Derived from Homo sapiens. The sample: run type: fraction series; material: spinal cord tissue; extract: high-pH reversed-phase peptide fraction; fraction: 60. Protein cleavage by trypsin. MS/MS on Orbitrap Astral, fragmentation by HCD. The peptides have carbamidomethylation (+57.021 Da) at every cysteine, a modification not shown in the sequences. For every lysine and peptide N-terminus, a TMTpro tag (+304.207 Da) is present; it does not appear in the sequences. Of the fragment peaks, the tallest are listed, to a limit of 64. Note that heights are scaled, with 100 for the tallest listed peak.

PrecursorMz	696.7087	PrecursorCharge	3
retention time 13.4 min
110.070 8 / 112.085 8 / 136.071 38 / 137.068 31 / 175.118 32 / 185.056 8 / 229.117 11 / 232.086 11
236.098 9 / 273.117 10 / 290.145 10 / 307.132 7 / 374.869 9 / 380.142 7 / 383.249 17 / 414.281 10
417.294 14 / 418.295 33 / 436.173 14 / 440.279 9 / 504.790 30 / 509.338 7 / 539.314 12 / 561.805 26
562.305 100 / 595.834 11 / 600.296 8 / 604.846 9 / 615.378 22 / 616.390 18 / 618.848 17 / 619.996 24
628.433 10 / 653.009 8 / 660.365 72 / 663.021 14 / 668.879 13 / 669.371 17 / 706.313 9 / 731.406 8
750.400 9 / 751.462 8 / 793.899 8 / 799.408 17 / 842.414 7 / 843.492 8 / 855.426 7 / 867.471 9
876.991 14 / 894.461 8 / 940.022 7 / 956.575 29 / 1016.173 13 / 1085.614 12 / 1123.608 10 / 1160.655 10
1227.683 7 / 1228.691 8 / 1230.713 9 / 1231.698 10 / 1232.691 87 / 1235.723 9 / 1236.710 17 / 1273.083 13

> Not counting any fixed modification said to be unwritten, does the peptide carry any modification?
No, none to report.

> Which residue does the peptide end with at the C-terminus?
Leucine or isoleucine, symbol L/I.

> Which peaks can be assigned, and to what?
110.07 [imm H] | 380.14 [int(TYD)] | 383.25 [b4++] | 418.30 [b1] | 504.79 [b6++] | 562.31 [b7++] | 618.85 [b8++] | 628.43 [b3] | 660.37 [b9-H2O++] | 669.37 [b9++] | 706.31 [int(PIHNED)] | 799.41 [b11-H2O++] | 1123.61 [b7]

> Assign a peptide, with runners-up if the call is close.
1. IPIHNEDITYDELVL (confidence 99%)

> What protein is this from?
Protein TFG (TFG, Q92734), residues 24 to 38.